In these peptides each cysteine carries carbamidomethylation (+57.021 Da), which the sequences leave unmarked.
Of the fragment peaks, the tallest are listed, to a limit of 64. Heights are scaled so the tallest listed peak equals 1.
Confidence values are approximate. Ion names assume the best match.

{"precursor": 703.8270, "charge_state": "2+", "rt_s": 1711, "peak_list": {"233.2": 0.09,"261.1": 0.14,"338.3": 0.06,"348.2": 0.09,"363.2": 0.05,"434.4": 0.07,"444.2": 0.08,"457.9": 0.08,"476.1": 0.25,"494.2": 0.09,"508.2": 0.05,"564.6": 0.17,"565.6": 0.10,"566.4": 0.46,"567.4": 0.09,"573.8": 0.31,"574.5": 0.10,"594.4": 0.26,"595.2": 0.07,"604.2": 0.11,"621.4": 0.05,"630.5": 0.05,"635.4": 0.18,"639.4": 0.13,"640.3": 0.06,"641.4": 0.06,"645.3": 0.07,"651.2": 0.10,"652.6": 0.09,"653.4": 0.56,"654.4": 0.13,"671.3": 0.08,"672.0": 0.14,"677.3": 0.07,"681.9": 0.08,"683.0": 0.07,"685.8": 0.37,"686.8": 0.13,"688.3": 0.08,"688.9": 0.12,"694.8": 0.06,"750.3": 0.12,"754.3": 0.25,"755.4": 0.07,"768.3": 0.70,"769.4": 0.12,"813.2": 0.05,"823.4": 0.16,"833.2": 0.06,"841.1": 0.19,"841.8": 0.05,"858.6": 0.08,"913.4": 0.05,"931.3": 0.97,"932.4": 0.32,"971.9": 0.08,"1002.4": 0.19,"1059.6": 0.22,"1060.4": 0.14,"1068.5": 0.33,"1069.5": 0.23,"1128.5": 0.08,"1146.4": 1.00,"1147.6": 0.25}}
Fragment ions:
a2: 233.2
b2: 261.1
b3: 348.2
b5: 476.1
y4: 566.4
y4 iso1: 567.4
y10++: 573.8
y11++: 630.5
b6: 639.4
b6 iso1: 640.3
y5: 653.4
y5 iso1: 654.4
precursor-H2O++: 694.8
y6-H2O: 750.3
b7: 754.3
b7 iso1: 755.4
y6: 768.3
y6 iso1: 769.4
b8-H2O: 823.4
b8: 841.1
y7-H2O: 913.4
y7: 931.3
y7 iso1: 932.4
y8: 1002.4
y9: 1059.6
y9 iso1: 1060.4
y10-H2O: 1128.5
y10: 1146.4
y10 iso1: 1147.6
Proposed peptides:
  FISGAYDSPM[+15.9949]FR | firm, 99%
Mods: oxidation on M10 | Chemical formula: C64H91N15O19S | Calculated monoisotopic mass: 1405.6336 Da | Error: +4.1 ppm | Explained intensity: 65% | Backbone bonds with an ion: 8 of 11 | Protein match: Heat shock protein, mitochondrial, putative (Tb11.02.0250, Q386P5) | Species: Trypanosoma brucei | Observed mass: 1405.639 Da

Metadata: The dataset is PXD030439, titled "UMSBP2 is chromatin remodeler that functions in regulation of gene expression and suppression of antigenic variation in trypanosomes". The specimen is from Trypanosoma brucei. Sample details: material: cell lysate; treatment: affinity pull-down with TbUMSBP2 bait; extract: high-salt eluate, SDS-PAGE gel band, tryptic digest. Enzyme: trypsin. Recorded with CID fragmentation (instrument: LTQ Orbitrap). Expect fragment mass errors of up to 0.5 m/z.